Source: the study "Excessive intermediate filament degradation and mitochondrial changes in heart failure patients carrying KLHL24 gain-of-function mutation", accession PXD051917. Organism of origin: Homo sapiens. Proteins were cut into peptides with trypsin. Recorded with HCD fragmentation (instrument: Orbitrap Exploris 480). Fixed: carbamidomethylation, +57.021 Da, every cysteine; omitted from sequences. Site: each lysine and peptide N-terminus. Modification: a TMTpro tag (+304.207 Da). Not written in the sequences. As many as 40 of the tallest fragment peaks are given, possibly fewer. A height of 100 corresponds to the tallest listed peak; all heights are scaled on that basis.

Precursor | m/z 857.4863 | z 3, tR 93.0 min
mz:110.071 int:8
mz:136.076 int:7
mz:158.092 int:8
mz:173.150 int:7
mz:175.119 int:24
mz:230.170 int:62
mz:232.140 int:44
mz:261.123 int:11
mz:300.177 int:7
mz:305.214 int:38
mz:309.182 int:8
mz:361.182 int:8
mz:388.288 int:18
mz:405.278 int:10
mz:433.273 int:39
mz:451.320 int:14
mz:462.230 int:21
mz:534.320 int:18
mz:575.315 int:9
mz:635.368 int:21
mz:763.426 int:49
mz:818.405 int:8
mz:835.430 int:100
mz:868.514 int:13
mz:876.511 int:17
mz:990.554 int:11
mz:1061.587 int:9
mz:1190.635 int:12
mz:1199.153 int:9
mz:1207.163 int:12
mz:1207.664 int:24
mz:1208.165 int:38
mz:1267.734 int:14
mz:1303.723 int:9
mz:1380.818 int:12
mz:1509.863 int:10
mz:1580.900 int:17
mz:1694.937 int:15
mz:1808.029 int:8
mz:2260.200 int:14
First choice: QTTQINAELKPYITEGR (high)
Mods: only the fixed ones | Formula: C101[13C]14H190N26[15N]4O35 | Mass error: +0.4 ppm | Intensity explained: 72% | Backbone bonds with an ion: 15 of 16 | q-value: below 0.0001 | Protein: Oxidoreductase NAD-binding domain-containing protein 1 (OXNAD1, Q96HP4) | Residues: 248-264 | Organism: Homo sapiens | Observed mass: 2569.437 Da
Peak identities:
136.076: imm. Y
158.092: y1-NH3
175.119: y1
232.140: y2
261.123: int(PY)
305.214: cleaved tag
361.182: y3
405.278: a1
433.273: b1
462.230: y4
534.320: b2
575.315: y5
635.368: b3
763.426: b4
818.405: y7-NH3
835.430: y7
868.514: b10 2+
876.511: b5
990.554: b6
1061.587: b7
1190.635: b8
1267.734: y8
1303.723: b9
1380.818: y9
1509.863: y10
1580.900: y11
1694.937: y12
1808.029: y13